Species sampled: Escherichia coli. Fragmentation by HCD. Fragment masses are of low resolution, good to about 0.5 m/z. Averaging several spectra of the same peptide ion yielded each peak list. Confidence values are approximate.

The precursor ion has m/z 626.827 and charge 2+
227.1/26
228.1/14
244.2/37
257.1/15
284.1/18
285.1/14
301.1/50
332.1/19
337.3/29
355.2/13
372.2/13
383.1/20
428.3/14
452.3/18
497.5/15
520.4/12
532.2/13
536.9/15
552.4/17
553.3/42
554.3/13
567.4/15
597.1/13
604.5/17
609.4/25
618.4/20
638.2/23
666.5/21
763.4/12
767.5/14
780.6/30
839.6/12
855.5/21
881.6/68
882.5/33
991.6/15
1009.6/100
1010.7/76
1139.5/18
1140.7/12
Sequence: DQGATNLTDAL(+6)K 99%
Modified residues: a heavy SILAC label on L11
Theoretical neutral mass: 1251.6402 Da
Bonds covered: 8 of 11
Protein match: Catecholate siderophore receptor Fiu (fiu, P75780)
Position in protein: 85-96
Residues whose order the peaks leave open: D1-Q2, A10-K12
Interpreted peaks:
227.1/26 = b2-NH3
228.1/14 = none
244.2/37 = b2
257.1/15 = none
284.1/18 = b3-NH3
285.1/14 = none
301.1/50 = b3
332.1/19 = none
337.3/29 = y3
355.2/13 = b4-NH3
372.2/13 = b4
383.1/20 = none
428.3/14 = none
452.3/18 = y4
497.5/15 = none
520.4/12 = none
532.2/13 = none
536.9/15 = none
552.4/17 = none
553.3/42 = y5
554.3/13 = y5 isotope
567.4/15 = none
597.1/13 = none
604.5/17 = none
609.4/25 = none
618.4/20 = none
638.2/23 = none
666.5/21 = y6
763.4/12 = none
767.5/14 = none
780.6/30 = y7
839.6/12 = none
855.5/21 = none
881.6/68 = y8
882.5/33 = y8 isotope
991.6/15 = y10-H2O
1009.6/100 = y10
1010.7/76 = y10 isotope
1139.5/18 = none
1140.7/12 = none